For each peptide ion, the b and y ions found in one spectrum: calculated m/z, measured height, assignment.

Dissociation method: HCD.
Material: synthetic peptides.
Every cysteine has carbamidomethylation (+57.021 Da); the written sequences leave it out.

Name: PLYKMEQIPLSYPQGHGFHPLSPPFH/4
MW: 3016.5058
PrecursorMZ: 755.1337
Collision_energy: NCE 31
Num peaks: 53
156.077 54 y1
211.144 43 b2
303.145 5 y2
360.187 13 y9^3
374.207 10 b3
397.713 10 y7^2
400.198 15 y3
445.726 11 b7^2
466.243 1 y8^2
486.574 1 y13^3
497.251 100 y4
502.302 6 b4
518.925 19 y14^3
539.777 1 y9^2
550.794 8 b9^2
568.288 3 y10^2
573.279 3 y15^3
584.283 27 y5
602.290 2 y16^3
607.336 2 b10^2
628.322 1 b16^3
633.343 5 b5
636.817 5 y11^2
647.329 1 b17^3
650.852 2 b11^2
665.328 10 y12^2
672.336 15 y18^3
697.367 4 y6
729.357 4 y13^2
732.384 1 b12^2
774.389 1 b20^3
777.884 75 y14^2
794.420 35 y7
859.415 11 y15^2
873.446 4 b23^3
890.444 35 b7
902.931 20 y16^2
931.478 7 y8
936.464 1 y24^3
959.473 10 y17^2
970.490 1 b17^2
1003.528 39 b8
1008.000 31 y18^2
1078.547 2 y9
1100.581 2 b9
1112.554 2 b19^2
1135.568 6 y10
1272.627 3 y11
1300.697 2 b11
1329.649 3 y12
1431.725 2 b25^2
1463.760 2 b12
1554.760 6 y14

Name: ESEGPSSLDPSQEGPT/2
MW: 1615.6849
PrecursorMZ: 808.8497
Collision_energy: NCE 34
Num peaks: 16
120.066 1 y1
217.082 5 b2
217.118 100 y2
274.140 24 y3
346.124 1 b3
403.182 7 y4
531.241 5 y5
587.231 2 b6
674.263 3 b7
715.326 29 y7
787.347 3 b8
830.353 4 y8
902.374 5 b9
999.427 1 b10
1214.517 1 b12
1214.554 1 y12

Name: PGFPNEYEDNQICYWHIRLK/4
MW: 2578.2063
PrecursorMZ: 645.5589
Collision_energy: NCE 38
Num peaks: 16
147.113 73 y1
155.081 96 b2
260.197 33 y2
302.150 86 b3
399.203 33 b4
416.298 65 y3
513.246 46 b5
529.382 54 y4
588.311 34 y8^2
642.288 100 b6
644.853 27 y9^2
666.441 92 y5
852.520 62 y6
1015.584 35 y7
1175.614 60 y8
1288.698 21 y9

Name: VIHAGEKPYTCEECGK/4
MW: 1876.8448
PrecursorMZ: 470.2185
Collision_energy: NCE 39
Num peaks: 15
147.113 100 y1
204.134 73 y2
213.160 9 b2
350.219 46 b3
364.165 99 y3
421.256 9 b4
478.277 14 b5
493.208 49 y4
498.269 25 b9^2
607.320 43 b6
622.250 30 y5
782.281 12 y6
883.328 7 y7
1046.392 9 y8
1143.445 7 y9

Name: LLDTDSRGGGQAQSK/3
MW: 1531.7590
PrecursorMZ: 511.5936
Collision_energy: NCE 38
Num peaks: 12
147.113 35 y1
227.175 17 b2
234.145 63 y2
342.202 3 b3
362.203 10 y3
433.241 10 y4
488.252 71 y10^2
545.765 5 y11^2
596.289 40 y12^2
653.803 100 y13^2
710.345 52 y14^2
732.363 7 y8